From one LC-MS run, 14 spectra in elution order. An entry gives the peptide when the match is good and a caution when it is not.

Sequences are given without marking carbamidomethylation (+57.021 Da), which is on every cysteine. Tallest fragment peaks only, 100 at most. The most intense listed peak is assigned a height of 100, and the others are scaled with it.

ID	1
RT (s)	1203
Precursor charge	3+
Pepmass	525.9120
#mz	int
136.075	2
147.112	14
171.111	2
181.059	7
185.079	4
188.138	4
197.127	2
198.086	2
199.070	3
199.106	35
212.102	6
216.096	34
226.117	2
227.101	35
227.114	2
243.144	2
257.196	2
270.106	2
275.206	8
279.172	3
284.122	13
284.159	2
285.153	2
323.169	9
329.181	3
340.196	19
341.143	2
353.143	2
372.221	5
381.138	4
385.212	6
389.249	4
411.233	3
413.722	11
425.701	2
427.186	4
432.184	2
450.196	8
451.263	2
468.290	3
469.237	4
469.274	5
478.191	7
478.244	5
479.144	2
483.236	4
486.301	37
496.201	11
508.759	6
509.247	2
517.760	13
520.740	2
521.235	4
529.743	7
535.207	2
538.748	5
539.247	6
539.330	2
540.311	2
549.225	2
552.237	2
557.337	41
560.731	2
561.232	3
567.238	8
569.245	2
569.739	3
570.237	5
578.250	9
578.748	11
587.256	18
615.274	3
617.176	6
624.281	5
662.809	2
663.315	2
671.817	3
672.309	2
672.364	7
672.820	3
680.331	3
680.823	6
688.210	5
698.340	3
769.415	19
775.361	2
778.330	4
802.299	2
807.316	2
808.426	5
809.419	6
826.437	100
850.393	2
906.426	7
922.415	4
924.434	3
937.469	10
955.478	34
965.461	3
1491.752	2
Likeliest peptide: unidentified

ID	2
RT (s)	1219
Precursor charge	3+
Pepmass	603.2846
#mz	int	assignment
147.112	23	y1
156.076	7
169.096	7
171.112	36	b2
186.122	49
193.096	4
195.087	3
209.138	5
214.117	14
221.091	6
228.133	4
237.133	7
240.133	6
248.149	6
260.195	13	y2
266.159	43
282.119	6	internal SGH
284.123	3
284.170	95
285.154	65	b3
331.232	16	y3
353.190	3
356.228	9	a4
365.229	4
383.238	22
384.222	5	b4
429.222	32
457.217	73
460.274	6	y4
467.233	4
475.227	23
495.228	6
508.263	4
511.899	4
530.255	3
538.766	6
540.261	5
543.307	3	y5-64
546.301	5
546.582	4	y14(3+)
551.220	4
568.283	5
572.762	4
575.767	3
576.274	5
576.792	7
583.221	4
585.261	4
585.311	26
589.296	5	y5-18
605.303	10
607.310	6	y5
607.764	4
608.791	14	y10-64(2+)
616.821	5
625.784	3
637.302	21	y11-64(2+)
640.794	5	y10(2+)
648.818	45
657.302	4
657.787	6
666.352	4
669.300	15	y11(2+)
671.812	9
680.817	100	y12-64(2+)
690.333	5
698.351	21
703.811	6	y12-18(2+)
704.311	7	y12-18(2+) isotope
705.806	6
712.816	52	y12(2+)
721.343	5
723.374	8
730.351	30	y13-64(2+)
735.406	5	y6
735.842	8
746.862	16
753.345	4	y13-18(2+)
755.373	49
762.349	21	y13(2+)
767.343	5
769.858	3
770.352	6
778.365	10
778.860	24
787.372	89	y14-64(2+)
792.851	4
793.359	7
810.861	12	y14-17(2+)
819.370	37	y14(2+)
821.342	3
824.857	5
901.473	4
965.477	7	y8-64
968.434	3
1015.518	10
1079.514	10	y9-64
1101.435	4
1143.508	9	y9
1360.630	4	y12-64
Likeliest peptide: GINVSGHNM(diox)MKM(ox)EALK (0.45); else GINVSGHNMM(diox)KM(ox)EALK (0.45)

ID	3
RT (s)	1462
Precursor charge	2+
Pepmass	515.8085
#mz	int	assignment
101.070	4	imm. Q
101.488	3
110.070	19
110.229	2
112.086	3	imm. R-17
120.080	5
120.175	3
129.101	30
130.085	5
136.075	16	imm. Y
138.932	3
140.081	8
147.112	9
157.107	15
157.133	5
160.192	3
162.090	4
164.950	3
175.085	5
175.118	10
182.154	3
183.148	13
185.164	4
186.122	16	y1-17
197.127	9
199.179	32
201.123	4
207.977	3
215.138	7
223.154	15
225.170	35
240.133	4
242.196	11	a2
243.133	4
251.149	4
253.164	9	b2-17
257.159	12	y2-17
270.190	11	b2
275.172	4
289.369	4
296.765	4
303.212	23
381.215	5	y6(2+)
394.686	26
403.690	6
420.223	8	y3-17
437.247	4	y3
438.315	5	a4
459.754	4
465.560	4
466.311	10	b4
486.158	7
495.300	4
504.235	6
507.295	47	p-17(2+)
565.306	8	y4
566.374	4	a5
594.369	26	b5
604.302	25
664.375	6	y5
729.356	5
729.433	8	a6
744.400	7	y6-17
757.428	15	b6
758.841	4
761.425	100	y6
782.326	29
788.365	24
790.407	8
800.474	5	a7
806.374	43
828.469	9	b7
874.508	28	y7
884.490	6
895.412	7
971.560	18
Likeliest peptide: RIPVQYAR(me2) (0.90)
Mods: dimethylation on R8; Calculated monoisotopic mass: 1029.6083 Da; Precursor error: -5.7 ppm; Order not fixed by the main ion series: none

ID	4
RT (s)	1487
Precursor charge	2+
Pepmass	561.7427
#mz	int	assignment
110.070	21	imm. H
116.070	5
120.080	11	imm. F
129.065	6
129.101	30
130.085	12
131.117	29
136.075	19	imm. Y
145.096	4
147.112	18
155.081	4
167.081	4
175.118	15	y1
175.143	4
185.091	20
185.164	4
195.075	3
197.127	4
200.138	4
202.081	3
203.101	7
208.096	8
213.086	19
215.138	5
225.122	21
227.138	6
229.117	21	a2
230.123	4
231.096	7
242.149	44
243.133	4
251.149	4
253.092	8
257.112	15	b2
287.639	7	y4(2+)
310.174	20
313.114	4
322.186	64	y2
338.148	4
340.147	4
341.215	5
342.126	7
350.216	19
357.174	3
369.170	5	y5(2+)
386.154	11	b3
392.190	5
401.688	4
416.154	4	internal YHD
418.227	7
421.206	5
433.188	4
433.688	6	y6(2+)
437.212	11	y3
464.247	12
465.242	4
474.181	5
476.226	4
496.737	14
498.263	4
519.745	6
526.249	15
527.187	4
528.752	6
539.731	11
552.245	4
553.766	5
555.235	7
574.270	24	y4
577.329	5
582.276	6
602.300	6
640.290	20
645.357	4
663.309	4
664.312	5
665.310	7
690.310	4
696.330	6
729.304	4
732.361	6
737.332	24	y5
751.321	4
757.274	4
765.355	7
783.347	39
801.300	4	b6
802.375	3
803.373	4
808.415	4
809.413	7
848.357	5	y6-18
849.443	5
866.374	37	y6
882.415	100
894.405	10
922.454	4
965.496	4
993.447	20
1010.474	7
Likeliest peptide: (+26)-TEEYHDFR (0.75); else something unlisted (0.25)

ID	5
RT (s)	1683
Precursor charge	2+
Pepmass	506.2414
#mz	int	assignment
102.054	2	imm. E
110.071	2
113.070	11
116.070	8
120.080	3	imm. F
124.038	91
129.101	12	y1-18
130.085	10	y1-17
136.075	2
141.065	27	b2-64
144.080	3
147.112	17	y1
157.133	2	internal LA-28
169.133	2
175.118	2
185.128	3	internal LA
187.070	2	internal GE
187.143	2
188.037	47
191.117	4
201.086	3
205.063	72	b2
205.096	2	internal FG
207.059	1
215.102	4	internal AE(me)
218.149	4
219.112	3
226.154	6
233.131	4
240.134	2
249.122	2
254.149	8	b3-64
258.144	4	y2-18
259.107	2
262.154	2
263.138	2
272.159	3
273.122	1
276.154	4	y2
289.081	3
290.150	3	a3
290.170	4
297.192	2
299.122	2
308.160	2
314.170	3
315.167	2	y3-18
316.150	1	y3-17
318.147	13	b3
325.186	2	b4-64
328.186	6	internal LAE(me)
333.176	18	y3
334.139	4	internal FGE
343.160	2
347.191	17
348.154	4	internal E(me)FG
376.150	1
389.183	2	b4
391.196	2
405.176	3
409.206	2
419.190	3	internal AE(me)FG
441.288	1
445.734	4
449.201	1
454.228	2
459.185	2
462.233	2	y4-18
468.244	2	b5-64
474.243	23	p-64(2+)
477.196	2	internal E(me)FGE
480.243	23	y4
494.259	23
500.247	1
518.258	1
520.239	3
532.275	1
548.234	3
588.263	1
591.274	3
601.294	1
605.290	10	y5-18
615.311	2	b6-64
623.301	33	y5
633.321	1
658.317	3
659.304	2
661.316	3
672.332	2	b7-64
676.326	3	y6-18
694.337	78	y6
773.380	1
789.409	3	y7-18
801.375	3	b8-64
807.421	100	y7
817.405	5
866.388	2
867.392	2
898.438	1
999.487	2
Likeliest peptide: GM(ox)LAE(me)FGEK (0.90)
Mods: oxidation on M2 and methylation on E5; Calculated monoisotopic mass: 1010.4743 Da; Precursor error: -6.0 ppm; Order not fixed by the main ion series: G1-M2

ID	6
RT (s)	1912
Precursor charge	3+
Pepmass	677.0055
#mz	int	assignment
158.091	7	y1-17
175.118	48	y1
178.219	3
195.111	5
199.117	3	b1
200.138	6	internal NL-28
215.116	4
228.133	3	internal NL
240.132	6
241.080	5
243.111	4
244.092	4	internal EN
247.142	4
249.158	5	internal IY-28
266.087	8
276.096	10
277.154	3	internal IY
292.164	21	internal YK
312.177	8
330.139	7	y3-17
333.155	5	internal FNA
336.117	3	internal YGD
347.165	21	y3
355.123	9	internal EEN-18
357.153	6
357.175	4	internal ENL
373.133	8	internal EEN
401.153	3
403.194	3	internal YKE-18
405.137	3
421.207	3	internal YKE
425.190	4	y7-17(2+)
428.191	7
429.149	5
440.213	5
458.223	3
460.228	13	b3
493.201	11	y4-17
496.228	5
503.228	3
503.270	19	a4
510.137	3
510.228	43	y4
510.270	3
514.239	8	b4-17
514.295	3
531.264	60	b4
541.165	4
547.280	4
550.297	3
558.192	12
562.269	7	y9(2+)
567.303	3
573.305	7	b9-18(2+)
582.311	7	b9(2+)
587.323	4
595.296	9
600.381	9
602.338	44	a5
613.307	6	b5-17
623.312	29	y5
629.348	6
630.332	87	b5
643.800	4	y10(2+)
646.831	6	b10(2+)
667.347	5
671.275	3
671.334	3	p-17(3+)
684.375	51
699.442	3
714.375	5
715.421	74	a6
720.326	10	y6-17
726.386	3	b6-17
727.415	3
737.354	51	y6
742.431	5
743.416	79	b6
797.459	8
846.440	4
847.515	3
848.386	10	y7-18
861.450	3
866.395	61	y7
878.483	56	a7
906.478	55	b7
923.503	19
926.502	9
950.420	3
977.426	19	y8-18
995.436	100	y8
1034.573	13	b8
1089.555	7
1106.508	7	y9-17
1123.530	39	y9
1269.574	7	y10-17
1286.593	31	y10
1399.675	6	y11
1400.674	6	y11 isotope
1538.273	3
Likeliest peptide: (ac)-RFNAVIYKEENLYGDR (0.85); else something unlisted (0.15)
Mods: acetylation on the N-terminus; Calculated monoisotopic mass: 2028.0065 Da; Precursor error: -5.8 ppm; Order not fixed by the main ion series: F2-N3, G14-D15

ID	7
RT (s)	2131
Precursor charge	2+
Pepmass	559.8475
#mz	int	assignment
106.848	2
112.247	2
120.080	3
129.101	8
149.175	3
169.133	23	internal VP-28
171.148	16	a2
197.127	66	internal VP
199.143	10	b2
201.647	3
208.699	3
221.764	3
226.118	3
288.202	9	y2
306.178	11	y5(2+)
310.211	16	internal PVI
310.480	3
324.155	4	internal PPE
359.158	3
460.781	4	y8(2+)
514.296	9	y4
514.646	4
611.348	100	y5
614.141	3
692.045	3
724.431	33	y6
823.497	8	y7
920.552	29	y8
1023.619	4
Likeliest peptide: VVPVIPPELR (0.99)
Mods: none; Calculated monoisotopic mass: 1117.6859 Da; Precursor error: -4.9 ppm; Order not fixed by the main ion series: P7-E8, L9-R10

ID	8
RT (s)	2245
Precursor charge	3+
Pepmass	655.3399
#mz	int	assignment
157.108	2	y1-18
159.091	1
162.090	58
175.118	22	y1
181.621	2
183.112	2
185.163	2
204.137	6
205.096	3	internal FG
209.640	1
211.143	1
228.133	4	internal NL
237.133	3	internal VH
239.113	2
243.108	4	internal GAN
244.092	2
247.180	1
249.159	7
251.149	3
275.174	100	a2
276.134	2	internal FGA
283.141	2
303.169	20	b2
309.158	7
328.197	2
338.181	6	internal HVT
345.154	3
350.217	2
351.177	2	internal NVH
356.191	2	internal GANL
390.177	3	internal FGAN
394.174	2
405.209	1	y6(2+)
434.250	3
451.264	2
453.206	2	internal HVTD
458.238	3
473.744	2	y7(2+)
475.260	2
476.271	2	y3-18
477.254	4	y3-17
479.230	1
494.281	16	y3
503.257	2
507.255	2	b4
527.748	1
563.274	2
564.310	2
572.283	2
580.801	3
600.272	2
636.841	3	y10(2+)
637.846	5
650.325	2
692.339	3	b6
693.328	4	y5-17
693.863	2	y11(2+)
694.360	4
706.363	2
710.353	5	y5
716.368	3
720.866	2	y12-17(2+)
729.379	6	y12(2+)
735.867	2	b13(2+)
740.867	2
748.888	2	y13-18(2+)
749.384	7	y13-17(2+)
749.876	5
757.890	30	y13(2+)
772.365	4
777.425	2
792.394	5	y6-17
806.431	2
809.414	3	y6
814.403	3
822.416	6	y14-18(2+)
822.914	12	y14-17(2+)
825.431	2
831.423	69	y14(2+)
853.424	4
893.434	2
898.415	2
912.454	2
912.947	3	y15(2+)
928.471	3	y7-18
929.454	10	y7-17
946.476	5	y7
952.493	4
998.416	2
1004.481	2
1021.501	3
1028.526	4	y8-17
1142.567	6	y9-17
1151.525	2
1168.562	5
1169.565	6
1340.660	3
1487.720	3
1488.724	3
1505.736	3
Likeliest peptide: (+26)-LYFGANLNVHVTDYRR (0.85); else something unlisted (0.15)
Mods: an acetaldehyde adduct on the N-terminus; Calculated monoisotopic mass: 1963.0064 Da; Precursor error: -4.4 ppm; Order not fixed by the main ion series: L7-V9, T12-D13, Y14-R15

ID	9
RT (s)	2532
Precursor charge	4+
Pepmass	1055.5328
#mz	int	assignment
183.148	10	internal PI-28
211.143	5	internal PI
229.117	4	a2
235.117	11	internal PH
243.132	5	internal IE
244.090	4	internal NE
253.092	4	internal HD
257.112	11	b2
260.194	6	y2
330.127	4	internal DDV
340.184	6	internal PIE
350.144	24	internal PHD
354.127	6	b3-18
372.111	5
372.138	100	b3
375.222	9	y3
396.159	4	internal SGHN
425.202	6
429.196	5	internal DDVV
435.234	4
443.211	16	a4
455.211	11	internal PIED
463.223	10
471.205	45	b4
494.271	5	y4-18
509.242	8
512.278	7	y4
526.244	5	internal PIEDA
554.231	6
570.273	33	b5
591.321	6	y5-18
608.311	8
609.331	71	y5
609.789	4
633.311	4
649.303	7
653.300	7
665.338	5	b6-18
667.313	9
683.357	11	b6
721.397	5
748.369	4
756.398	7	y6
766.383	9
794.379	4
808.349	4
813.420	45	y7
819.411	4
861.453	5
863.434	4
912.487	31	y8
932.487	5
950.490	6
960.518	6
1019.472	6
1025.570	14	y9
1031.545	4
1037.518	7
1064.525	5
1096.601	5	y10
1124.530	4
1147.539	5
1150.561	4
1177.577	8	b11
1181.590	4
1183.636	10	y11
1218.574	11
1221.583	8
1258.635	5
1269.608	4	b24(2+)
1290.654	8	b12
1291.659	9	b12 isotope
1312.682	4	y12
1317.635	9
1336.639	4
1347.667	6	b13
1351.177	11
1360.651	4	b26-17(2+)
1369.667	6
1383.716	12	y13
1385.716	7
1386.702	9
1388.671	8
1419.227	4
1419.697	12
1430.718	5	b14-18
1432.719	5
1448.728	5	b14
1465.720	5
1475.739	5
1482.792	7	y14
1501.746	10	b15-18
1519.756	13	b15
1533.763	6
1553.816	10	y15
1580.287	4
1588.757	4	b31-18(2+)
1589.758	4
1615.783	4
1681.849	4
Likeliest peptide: (ac)-VDDVVIVSGHNLGTAPIEDAINEHQAVAESAIVGFPHDIK (0.85); else something unlisted (0.15)
Mods: acetylation on the N-terminus; Calculated monoisotopic mass: 4218.1233 Da; Precursor error: -5.0 ppm; Order not fixed by the main ion series: V1-D2, V7-N11, P16-H24, I39-K40

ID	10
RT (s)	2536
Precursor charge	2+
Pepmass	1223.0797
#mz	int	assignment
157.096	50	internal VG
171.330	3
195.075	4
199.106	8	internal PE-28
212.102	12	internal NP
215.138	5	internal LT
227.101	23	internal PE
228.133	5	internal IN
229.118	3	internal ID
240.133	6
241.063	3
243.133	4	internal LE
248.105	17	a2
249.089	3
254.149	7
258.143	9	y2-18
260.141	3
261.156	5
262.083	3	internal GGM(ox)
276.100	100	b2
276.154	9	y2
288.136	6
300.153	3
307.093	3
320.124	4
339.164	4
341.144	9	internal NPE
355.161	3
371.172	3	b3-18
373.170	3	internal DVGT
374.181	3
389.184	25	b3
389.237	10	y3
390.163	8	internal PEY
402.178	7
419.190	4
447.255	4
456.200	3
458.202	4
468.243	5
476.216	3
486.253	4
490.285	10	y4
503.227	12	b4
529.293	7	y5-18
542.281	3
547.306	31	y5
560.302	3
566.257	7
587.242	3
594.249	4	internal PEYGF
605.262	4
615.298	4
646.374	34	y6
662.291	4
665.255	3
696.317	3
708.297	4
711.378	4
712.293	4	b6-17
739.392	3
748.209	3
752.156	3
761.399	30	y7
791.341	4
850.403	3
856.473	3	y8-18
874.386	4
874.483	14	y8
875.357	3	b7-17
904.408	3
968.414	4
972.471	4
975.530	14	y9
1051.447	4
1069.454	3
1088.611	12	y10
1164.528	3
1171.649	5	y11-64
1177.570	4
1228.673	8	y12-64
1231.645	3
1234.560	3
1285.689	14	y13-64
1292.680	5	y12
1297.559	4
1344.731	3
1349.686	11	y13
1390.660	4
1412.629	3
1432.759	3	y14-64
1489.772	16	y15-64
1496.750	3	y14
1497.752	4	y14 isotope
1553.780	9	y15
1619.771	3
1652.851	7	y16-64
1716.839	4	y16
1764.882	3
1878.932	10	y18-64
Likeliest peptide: (carb)-TMINPEYGFGGM(ox)LTIDVGTLEK (0.75); else something unlisted (0.25)

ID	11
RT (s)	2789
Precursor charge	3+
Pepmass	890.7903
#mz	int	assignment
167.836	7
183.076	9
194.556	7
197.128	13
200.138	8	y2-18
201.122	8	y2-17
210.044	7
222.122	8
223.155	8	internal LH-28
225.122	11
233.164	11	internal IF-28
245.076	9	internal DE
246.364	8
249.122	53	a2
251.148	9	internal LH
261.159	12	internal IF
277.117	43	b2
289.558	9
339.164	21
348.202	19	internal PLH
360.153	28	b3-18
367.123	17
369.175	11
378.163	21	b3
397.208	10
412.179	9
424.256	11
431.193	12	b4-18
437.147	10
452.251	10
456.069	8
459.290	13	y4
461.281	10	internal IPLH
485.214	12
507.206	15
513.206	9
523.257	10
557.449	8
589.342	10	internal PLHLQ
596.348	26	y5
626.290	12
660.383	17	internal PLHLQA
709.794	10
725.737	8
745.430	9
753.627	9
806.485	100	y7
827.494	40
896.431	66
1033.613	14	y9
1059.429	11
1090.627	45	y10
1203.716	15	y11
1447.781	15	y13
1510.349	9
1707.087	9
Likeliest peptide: FETAQN(deam)GTIFLDEIGNIPLHLQAK (0.85); else something unlisted (0.15)
Mods: deamidation on N6; Calculated monoisotopic mass: 2669.3701 Da; Precursor error: -7.9 ppm; Order not fixed by the main ion series: F1-E2, A4-L11, D12-E13, N16-I17, P18-L19, L21-K24

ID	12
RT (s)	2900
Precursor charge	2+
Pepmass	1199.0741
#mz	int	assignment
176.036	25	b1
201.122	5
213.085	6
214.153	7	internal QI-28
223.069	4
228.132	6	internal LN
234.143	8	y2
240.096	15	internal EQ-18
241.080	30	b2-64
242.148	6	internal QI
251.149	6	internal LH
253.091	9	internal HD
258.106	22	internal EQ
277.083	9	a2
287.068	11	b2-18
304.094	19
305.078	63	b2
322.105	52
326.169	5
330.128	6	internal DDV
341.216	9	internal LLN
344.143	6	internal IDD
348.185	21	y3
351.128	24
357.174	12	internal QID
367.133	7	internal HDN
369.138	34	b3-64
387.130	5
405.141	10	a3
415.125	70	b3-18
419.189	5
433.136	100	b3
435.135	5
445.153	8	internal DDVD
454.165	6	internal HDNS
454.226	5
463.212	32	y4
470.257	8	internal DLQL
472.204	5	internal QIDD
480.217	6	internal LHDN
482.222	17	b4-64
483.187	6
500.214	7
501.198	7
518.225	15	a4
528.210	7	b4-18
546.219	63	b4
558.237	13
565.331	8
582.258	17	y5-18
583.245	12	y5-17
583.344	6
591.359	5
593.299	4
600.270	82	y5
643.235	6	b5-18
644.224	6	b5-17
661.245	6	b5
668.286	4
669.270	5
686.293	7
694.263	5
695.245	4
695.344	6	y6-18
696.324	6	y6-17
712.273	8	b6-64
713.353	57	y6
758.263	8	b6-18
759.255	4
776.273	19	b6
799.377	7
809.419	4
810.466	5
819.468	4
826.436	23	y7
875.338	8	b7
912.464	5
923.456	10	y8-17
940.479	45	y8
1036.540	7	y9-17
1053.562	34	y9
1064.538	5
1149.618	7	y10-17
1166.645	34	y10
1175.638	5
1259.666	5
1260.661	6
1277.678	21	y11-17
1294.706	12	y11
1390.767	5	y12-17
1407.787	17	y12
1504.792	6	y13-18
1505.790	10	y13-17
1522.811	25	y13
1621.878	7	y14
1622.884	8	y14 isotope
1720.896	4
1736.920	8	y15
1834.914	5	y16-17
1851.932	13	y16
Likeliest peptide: (fo)-M(ox)EQIDDVDLQLLNILHDNSK (0.90)
Mods: formylation on the N-terminus and oxidation on M1; Calculated monoisotopic mass: 2396.1530 Da; Precursor error: -8.1 ppm; Order not fixed by the main ion series: S19-K20

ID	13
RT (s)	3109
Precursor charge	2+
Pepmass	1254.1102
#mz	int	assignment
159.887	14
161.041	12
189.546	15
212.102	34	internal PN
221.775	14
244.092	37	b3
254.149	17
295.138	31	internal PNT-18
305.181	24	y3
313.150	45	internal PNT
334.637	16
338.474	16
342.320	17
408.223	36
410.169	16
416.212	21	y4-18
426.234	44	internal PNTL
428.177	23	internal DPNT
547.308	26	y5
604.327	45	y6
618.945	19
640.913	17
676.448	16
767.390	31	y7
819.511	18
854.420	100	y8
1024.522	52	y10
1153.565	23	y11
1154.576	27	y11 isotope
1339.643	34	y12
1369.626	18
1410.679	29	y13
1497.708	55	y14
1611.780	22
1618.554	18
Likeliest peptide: GGEIDPNTLISAWQ(deam)GISYGIESAK (0.90)
Mods: deamidation on Q14; Calculated monoisotopic mass: 2506.2227 Da; Precursor error: -6.7 ppm; Order not fixed by the main ion series: G1-E3, I4-I10, G15-I16, I20-E21, S22-K24

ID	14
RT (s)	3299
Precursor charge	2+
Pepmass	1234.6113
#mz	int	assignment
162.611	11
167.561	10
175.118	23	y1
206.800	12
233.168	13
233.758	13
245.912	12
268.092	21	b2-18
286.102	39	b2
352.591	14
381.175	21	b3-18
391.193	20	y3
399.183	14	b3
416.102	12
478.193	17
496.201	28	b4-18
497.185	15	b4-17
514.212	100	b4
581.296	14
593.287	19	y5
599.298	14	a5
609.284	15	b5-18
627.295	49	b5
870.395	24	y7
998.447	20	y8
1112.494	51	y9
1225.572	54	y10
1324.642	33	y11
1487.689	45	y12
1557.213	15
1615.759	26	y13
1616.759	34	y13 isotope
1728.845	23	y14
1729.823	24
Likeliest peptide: (ac)-ENIDILLQYVINQNYTTSER (0.75); else something unlisted (0.25)

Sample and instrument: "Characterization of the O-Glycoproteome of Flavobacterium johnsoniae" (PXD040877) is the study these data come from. The sample comes from Flavobacterium johnsoniae UW101. Recorded for this sample: strain: UW101; material: soluble fraction; extract: SDS-PAGE gel bands, trypsin digest. enzyme=trypsin. The measurements were made on Orbitrap Fusion Lumos.